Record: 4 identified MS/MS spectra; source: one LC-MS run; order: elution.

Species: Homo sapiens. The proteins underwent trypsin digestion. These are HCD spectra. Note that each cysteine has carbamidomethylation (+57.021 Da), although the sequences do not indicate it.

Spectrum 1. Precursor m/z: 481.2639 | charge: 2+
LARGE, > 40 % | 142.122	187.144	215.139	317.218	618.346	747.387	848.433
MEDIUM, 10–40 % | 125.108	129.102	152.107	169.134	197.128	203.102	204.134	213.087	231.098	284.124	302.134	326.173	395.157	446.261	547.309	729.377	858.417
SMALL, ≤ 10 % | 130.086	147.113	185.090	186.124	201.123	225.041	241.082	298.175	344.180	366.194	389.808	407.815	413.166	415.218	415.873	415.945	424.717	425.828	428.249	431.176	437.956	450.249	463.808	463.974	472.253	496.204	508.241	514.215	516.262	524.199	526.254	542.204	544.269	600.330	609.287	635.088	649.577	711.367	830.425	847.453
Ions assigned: y(1)-H2O = 129.102 | y(1)-NH3 = 130.086 | y(1) = 147.113 | y(2)-H2O = 186.124 | a(2) = 187.144 | b(2)-H2O = 197.128 | int TE-CO = 203.102 | y(2) = 204.134 | int TE-H2O = 213.087 | b(2) = 215.139 | int TE = 231.098 | int TEA-H2O = 284.124 | int TEA = 302.134 | y(3) = 317.218 | b(3)-H2O = 326.173 | b(3) = 344.180 | b(4) = 415.218 | y(8)++ = 424.717 | y(4)-H2O = 428.249 | int EATQ[Deamidated] = 431.176 | y(4) = 446.261 | parent-H2O++ = 472.253 | b(5) = 516.262 | y(5) = 547.309 | y(6)-H2O = 600.330 | y(6) = 618.346 | y(7)-H2O = 729.377 | y(7) = 747.387 | y(8)-H2O = 830.425 | y(8) = 848.433
Top hit: LTEATQ[Deamidated]LGK - 99%
Formula: C41H72N10O16
Mass error: +0.5 ppm

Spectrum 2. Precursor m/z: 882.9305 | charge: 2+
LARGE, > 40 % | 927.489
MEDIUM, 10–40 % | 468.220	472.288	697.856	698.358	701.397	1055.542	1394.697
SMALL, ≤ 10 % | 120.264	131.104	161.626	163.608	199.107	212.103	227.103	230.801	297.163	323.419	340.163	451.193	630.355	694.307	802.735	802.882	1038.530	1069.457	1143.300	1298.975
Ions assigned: int TP = 199.107 | int PN = 212.103 | int PE = 227.103 | int PNQ = 340.163 | int PNQQ = 468.220 | y(4) = 472.288 | y(6) = 630.355 | y(13)++ = 697.856 | y(13)++ isotope = 698.358 | y(7) = 701.397 | y(9) = 927.489 | y(10)-NH3 = 1038.530 | y(10) = 1055.542 | y(13) = 1394.697
Top hit: GSPEPNQQPEAGTPSLR - 90%
Formula: C73H117N23O28
Mass error: +1.5 ppm

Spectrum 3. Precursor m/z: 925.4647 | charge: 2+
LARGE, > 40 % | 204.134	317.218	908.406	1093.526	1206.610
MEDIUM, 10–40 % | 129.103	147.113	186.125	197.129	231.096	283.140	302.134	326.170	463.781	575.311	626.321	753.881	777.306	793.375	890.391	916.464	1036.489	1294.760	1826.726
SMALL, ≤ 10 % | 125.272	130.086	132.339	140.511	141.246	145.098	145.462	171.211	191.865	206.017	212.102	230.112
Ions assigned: y(1)-H2O = 129.103 | y(1)-NH3 = 130.086 | y(1) = 147.113 | y(2)-H2O = 186.125 | b(2)-H2O = 197.129 | y(2) = 204.134 | int TQ-H2O = 212.102 | int TQ = 230.112 | int TE = 231.096 | int TEA = 302.134 | y(3) = 317.218 | b(3)-H2O = 326.170 | y(5) = 575.311 | b(6)-H2O = 626.321 | y(14)++ = 753.881 | y(7) = 793.375 | y(8)-H2O = 890.391 | y(8) = 908.406 | parent-H2O++ = 916.464 | y(9) = 1036.489 | y(10) = 1093.526 | y(11) = 1206.610
Top hit: LTEATQLGKDSMEELGK - 99%
Formula: C77H132N20O30S
Mass error: +0.5 ppm

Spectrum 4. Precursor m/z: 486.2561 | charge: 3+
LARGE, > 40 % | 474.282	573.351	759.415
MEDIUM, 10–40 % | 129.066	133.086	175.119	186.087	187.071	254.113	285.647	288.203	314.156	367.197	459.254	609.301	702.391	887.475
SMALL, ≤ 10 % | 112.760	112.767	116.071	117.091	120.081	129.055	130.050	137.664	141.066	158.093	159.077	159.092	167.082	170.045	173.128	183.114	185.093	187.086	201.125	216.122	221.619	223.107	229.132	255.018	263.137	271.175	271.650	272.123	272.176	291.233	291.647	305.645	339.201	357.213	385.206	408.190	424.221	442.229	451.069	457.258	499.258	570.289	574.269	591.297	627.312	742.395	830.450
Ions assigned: int GA = 129.066 | y(1)-NH3 = 158.093 | int GE-CO = 159.077 | Imm-W = 159.092 | b(2)-H2O = 167.082 | int SL-CO = 173.128 | y(1) = 175.119 | int SL-H2O = 183.114 | b(2) = 185.093 | int GQ = 186.087 | int GE = 187.071 | int SL = 201.125 | y(3)-NH3++ = 229.132 | b(3)-H2O = 254.113 | y(2)-NH3 = 271.175 | b(3) = 272.123 | y(2) = 288.203 | a(4) = 357.213 | b(4)-H2O = 367.197 | b(4) = 385.206 | b(5)-H2O = 424.221 | b(5) = 442.229 | y(3)-NH3 = 457.258 | y(3) = 474.282 | b(6) = 570.289 | y(4) = 573.351 | b(7)-H2O = 609.301 | b(7) = 627.312 | y(5) = 702.391 | y(6)-NH3 = 742.395 | y(6) = 759.415 | y(7) = 830.450 | y(8) = 887.475
Top hit: PSSLGQGAGEVWLR - 99%
Formula: C64H101N19O20
Mass error: -0.4 ppm